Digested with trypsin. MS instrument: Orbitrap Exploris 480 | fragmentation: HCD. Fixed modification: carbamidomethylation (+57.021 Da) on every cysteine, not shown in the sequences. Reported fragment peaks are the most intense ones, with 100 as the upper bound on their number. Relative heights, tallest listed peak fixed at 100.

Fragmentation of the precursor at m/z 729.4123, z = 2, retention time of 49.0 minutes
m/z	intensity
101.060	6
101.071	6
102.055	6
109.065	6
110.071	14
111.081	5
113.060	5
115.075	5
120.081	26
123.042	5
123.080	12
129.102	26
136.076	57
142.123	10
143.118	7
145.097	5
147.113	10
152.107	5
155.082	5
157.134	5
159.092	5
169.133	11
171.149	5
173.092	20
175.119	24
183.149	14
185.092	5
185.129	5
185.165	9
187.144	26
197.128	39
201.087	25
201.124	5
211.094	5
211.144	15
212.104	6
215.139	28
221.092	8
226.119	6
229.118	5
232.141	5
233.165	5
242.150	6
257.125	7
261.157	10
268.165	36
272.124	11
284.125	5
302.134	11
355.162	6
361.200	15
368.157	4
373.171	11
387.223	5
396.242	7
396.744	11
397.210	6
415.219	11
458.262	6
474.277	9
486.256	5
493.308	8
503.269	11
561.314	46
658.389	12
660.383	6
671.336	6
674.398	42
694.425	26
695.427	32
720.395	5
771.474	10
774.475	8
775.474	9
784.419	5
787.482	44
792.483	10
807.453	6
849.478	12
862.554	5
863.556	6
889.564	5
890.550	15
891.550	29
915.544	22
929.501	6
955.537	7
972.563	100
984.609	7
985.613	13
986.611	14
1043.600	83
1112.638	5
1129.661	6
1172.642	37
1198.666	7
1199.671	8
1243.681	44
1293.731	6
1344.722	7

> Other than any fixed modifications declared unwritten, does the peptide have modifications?
No, none to report.

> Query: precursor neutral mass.
It comes to 1456.810 Da, via (m/z − 1.00728) × 2.

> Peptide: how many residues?
Its length is 13 residues.

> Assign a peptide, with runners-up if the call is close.
LTAEAGQLLSIWR [near certain]

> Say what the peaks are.
101.071 -> immonium Q, 102.055 -> immonium E, 145.097 -> int. TA-CO, 155.082 -> int. TA-H2O, 159.092 -> immonium W, 173.092 -> int. TA, 175.119 -> y(1), 187.144 -> a(2), 197.128 -> b(2)-H2O, 201.087 -> int. AE, 201.124 -> int. LS, 215.139 -> b(2), 242.150 -> int. QL, 257.125 -> int. AGQ, 268.165 -> b(3)-H2O, 272.124 -> int. AEA, 284.125 -> int. TAE-H2O, 302.134 -> int. TAE, 361.200 -> y(2), 373.171 -> int. TAEA, 387.223 -> a(4), 397.210 -> b(4)-H2O, 415.219 -> b(4), 458.262 -> a(5), 474.277 -> y(3), 486.256 -> b(5), 561.314 -> y(4), 671.336 -> b(7), 674.398 -> y(5), 784.419 -> b(8), 787.482 -> y(6), 915.544 -> y(7), 955.537 -> y(8)-NH3, 972.563 -> y(8), 1043.600 -> y(9), 1172.642 -> y(10), 1243.681 -> y(11), 1344.722 -> y(12)

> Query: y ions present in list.
y1, y2, y3, y4, y5, y6, y7, y8, y9, y10, y11 and y12.

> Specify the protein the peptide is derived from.
Fic family protein (FRZ02_23460, A0ABY3GV04, Streptomyces albidoflavus), residues 101 to 113 (not unique: other genes encoding it, 1).